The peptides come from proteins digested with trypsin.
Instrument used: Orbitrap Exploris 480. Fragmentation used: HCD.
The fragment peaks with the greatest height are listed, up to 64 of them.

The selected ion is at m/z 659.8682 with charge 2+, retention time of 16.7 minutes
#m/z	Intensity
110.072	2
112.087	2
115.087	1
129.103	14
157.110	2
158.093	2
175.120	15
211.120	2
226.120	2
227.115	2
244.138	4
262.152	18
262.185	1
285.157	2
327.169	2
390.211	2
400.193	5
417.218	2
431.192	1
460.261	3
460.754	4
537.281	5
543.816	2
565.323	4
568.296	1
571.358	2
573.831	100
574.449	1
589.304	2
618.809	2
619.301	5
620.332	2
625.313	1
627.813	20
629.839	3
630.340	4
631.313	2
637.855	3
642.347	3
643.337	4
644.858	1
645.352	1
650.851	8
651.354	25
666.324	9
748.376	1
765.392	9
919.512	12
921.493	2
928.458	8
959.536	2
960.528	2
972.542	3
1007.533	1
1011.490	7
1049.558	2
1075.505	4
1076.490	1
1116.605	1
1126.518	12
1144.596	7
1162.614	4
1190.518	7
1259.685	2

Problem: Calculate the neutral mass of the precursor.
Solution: Result 1317.722 Da; calc: (m/z − 1.00728) × 2.

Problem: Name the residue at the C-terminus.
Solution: That is arginine (R).

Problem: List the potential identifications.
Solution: RITLSPYQGQR
Probability: 99%

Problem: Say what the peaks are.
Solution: 112.09 = immonium R-NH3 | 157.11 = y1-H2O | 158.09 = y1-NH3 | 175.12 = y1 | 571.36 = b5 | 651.35 = p-NH3^2 | 748.38 = y6 | 959.54 = b8 | 1162.61 = y10
Further peaks fit a co-eluting peptide: KDM[+15.9949]YVEFGGTR [z=2] - 390.21 = y4 | 537.28 = y5 | 666.32 = y6 | 765.39 = y7 | 928.46 = y8 | 1190.52 = y10